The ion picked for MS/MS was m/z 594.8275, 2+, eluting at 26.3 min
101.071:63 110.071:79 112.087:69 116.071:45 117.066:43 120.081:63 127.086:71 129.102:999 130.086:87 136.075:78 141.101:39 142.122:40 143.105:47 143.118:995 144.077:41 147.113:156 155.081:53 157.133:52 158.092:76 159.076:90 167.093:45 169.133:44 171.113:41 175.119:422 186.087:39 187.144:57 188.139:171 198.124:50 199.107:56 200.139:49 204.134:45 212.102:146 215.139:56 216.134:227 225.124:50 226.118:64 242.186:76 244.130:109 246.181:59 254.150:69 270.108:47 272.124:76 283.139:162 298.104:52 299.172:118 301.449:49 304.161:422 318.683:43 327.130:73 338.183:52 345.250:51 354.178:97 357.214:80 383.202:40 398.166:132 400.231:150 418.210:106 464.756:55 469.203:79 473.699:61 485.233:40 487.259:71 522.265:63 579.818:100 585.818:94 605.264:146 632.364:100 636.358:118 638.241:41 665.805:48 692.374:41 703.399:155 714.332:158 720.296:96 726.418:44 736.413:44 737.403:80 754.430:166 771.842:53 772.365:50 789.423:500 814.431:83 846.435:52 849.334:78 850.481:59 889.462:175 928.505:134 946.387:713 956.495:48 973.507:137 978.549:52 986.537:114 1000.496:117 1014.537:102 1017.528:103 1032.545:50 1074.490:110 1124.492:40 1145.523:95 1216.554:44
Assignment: [+57.0215]-SVRPGLSPYR
ID confidence: likely
Observed mass: 1187.640 Da
Ion assignments:
789.423 y7
175.119 y1
216.134 a2
754.430 b7
400.231 b3
928.505 y8-NH3
986.537 a9
244.130 b2
418.210 y3-NH3
1014.537 b9
585.818 parent-H2O^2
737.403 b7-NH3
136.075 imm. Y
158.092 y1-NH3
112.087 imm. R-NH3
226.118 b2-H2O
522.265 y4
464.756 y8-NH3^2
338.183 y2
736.413 b7-H2O
117.066 a1
692.374 y6
383.202 b3-NH3

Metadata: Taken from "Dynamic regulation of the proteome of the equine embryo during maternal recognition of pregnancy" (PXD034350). Species sampled: Equus caballus. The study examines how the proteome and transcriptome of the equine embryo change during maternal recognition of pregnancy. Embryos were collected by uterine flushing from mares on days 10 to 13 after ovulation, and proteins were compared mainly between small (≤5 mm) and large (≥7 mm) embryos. Sample details: material: embryo (conceptus). Cleavage enzyme: trypsin. The mass spectrometer used was Q Exactive HF, with HCD as the fragmentation method.